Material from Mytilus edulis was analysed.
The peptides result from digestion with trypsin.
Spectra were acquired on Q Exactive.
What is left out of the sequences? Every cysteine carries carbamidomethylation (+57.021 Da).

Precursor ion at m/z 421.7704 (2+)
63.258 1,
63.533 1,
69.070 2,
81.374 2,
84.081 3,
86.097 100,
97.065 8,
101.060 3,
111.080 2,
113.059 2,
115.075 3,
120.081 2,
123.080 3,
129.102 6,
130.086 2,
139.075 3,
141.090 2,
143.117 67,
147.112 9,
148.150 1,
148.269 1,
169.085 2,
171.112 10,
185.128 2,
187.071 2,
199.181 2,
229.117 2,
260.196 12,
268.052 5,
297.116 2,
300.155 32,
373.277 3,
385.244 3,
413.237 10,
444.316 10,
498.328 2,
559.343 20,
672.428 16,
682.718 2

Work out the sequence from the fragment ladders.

For the precursor at m/z 421.7704 in charge state 2+, the neutral mass is 841.526 Da.

y ions: C-terminus first, starting mass water plus a proton (19.018):
y1 147.112: +128.094 = K
y2 260.196: +113.084 = L/I
y3 373.277: +113.081 = L/I
y4 444.316: +71.039 = A
y5 559.343: +115.027 = D
y6 672.428: +113.085 = L/I
Last y ion to whole peptide (MH+): 170.11 = a gap that could be A + V, or G + L/I

Reading, N- to C-terminus: [170.11 Da]LDALLK (unresolved stretches are given as masses). L is written for L/I.

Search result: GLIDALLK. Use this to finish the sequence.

Gap 170.11 -> GL (170.106)
The whole peptide comes to 841.527 Da, against 841.526 measured.

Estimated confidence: 99%
Assigned peaks: 86.097 L/I immonium; 143.117 a(2); 300.155 internal IDA; 559.343 y(5); 672.428 y(6); 260.196 y(2); 171.112 b(2); 444.316 y(4); 413.237 internal LIDA; 147.112 y(1); 129.102 y(1)-H2O; 84.081 K-NH3 immonium; 373.277 y(3); 229.117 internal ID; 130.086 y(1)-NH3; 185.128 internal AL; 187.071 internal DA